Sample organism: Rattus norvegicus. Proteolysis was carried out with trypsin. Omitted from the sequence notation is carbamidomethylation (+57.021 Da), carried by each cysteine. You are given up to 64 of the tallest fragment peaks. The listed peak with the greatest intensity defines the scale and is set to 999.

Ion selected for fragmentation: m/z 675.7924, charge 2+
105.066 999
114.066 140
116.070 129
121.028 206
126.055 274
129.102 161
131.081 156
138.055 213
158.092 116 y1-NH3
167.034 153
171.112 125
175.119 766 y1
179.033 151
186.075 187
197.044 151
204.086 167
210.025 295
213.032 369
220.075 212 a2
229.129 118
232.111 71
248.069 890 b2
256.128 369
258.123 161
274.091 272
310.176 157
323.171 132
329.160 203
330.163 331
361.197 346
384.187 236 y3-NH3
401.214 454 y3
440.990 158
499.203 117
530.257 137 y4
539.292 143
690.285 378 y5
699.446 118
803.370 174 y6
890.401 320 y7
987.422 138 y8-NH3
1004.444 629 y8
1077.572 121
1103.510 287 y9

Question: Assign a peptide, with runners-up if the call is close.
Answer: SCVNSLCEPER (confidence 99%)

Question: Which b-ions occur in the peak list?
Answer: b2.